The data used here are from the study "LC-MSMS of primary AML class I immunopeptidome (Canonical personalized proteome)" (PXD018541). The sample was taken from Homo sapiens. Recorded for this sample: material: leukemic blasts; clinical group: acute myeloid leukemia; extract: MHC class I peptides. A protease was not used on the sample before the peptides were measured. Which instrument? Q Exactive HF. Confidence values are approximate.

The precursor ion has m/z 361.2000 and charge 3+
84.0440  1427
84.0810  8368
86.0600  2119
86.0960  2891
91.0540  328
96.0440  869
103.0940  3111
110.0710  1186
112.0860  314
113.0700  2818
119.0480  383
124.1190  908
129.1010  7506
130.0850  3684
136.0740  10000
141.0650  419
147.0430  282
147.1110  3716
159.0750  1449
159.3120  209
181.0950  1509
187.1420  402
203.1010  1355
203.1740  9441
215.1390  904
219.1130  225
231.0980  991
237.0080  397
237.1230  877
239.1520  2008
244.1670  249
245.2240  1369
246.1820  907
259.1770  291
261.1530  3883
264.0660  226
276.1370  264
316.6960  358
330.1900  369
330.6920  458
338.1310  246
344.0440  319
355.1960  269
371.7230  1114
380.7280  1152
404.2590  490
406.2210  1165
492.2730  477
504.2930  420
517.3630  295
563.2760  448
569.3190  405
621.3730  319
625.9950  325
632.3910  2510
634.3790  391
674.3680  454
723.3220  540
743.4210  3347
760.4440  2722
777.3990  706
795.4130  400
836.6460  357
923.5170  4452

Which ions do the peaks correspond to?
* 147.11 = y1
* 517.36 = y4
* 259.18 = y4^2
* 632.39 = y5
* 316.70 = y5^2
* 760.44 = y6
* 380.73 = y6^2
* 923.52 = y7
* 159.08 = b2
* 130.09 = y1-NH3
* 743.42 = y6-NH3
* 371.72 = y6-H2O^2
* 141.07 = b2-H2O
* 355.20 = p-H2O^3
* 563.28 = YQDR internal
* 84.04 = imm(Q-NH3)
* 84.08 = imm(K-NH3)
* 86.10 = imm(L/I)
* 112.09 = imm(R-NH3)
* 136.07 = imm(Y)

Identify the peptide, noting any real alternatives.
1. GTYQDRLTK: 99%

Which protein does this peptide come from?
Mediator of RNA polymerase II transcription subunit 30 (MED30, Q96HR3), residues 69 to 77.